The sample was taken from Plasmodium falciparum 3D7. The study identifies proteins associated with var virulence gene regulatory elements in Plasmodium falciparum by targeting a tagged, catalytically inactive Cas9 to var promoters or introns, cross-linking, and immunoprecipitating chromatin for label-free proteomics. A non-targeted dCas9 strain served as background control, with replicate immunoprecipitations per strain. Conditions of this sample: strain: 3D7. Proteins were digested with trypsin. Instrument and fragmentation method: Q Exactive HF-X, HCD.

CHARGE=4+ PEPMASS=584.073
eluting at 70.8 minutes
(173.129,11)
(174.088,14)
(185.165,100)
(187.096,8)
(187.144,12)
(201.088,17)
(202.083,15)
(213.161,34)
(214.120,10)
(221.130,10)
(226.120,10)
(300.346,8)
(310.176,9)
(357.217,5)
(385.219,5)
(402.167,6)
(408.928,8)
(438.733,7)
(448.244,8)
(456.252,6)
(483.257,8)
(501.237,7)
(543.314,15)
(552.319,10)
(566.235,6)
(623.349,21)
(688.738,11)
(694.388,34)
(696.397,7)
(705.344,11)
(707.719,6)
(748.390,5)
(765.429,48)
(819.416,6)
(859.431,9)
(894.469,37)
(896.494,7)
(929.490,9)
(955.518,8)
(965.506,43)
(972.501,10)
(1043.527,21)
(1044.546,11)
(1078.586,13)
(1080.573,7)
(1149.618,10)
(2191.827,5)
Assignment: IVNSAEVKETLALAEAAANKYK, probability 90%
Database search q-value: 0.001
Organism: Plasmodium falciparum
Neutral mass: 2332.263 Da
Order taken from the database: I1-V2, N3-L11, N19-K20, Y21-K22
Marked peaks:
mz,ion
310.176,y2 +YK
552.319,y4 +NK
623.349,y5 +A
694.388,y6 +A
765.429,y7 +A
894.469,y8 +E
965.506,y9 +A
483.257,y9(2+)
1078.586,y10 +L
1149.618,y11 +A
707.719,y20(3+)
213.161,b2 +IV
748.390,y7-NH3
438.733,y8-H2O(2+)
185.165,a2
174.088,int. NS-CO
201.088,int. AE
202.083,int. NS
214.120,int. VN
385.219,int. AANK